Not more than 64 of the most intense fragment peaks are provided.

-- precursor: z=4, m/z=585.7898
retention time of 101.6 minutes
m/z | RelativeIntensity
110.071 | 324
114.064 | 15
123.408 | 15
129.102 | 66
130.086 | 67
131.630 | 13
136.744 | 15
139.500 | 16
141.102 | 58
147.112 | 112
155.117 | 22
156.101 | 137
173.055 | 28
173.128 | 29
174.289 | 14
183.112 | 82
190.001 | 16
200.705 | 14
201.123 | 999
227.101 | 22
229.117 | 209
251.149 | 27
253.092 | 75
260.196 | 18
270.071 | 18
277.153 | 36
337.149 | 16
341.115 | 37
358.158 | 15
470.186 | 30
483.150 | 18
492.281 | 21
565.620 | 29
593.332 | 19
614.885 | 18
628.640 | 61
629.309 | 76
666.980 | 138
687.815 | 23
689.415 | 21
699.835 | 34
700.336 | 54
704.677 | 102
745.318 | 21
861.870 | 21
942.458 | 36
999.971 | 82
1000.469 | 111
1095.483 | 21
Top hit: DIIDGDSLLHDLESSHTMTIK [probable, 90%]
PTMs: none
Matched intensity: 75%
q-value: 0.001
Residues whose order the peaks leave open: D1-I2, G5-L9, H10-H16, M18-T19
What each peak is:
y1: 147.112
y2: 260.196
y4: 492.281
y5: 593.332
y12^2: 699.835
y17^2: 942.458
y17^3: 628.640
y18^2: 999.971
y18^3: 666.980
y19^3: 704.677
b2: 229.117
y1-18: 129.102
y1-17: 130.086
a2: 201.123
internal DG: 173.055
internal LH: 251.149
internal HD: 253.092
internal DLE: 358.158
imm H: 110.071
y12^2 isotope: 700.336
y18^2 isotope: 1000.469

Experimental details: The biological material was derived from Brugia malayi. The sample: material: whole worms; time: adult female; treatment: PNGase F deglycosylation in 18O water; extract: total tryptic peptides (no enrichment). Proteolysis: trypsin. The instrument was Q Exactive, and the fragmentation method was HCD.